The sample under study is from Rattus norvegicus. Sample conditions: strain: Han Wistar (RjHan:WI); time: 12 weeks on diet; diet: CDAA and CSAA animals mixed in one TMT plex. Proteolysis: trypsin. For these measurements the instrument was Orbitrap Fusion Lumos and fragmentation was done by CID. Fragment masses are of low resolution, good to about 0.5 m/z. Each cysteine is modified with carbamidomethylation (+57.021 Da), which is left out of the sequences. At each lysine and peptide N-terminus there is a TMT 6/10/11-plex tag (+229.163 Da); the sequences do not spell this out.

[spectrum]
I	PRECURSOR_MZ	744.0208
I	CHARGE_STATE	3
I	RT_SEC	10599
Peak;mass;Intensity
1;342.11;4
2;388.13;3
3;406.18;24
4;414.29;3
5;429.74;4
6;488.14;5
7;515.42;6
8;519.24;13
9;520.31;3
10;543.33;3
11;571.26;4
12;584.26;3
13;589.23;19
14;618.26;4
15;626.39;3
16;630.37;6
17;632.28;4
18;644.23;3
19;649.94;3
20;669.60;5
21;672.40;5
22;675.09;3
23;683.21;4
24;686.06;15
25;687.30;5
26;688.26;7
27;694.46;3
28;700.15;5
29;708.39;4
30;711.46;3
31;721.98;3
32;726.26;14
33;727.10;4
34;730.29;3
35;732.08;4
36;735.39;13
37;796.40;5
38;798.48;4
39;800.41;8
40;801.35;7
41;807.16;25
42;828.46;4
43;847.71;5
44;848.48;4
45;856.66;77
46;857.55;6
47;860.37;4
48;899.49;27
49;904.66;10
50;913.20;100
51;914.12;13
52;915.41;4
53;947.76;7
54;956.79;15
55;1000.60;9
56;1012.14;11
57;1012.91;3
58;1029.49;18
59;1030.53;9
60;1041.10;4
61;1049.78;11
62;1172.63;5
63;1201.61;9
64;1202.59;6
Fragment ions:
406.18	y4
519.24	y5
618.26	y6
860.37	y8
1201.61	y11
414.29	b2
543.33	b3
672.40	b4
915.41	b7
1029.49	b8
686.06	b11++
807.16	b13++
856.66	b14++
913.20	b15++
956.79	b16++
1049.78	b18++
388.13	y4-H2O
730.29	y7-NH3
1012.14	b17-H2O++
520.31	y5 iso1
1030.53	b8 iso1
1202.59	y11 iso1
Putative peptide: AIEEEGGNPDEIEVISEGN [0.90]
Monoisotopic mass: 2229.0488 Da | Mass error: -3.7 ppm | Explained intensity: 59% | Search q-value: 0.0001 | Organism: Rattus norvegicus | Observed mass: 2229.041 Da | Order not shown by the fragments: A1-I2, E5-G7, P9-E11, I12-E13, E17-G18